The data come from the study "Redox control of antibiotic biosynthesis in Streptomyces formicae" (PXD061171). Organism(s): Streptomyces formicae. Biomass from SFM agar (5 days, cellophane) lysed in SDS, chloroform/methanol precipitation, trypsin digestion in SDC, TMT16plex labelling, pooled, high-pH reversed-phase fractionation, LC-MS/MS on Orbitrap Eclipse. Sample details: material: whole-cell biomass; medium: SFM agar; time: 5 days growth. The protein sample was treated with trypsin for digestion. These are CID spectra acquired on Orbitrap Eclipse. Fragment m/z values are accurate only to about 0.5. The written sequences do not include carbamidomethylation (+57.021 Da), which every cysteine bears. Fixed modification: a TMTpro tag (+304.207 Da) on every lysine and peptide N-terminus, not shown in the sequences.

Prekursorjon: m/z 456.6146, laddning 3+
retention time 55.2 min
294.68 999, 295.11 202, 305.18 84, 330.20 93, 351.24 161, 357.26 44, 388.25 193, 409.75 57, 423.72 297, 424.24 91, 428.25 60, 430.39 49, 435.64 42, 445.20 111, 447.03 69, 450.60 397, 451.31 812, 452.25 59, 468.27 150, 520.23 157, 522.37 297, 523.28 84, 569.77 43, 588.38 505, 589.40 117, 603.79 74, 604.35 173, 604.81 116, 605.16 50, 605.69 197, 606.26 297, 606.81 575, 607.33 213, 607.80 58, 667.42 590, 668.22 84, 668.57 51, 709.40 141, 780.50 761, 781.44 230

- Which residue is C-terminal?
  K (lysine).

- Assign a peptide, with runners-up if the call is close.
  1. SGAFLHK, 0.98

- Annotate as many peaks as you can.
  y1+	451.31
y2+	588.38
y2++	294.68
y3++	351.24
b3+	520.23
b4+	667.42
b5+	780.50
parent-H2O+++	450.60
y1+ iso1	452.25
y2+ iso1	589.40
b4+ iso1	668.22
b5+ iso1	781.44

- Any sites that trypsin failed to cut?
  It has none.

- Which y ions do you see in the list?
  y1, y2 and y3.

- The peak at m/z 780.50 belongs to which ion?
  For m/z 780.50, the assignment is b5+: the first 5 residues (SGAFL), charge 1+.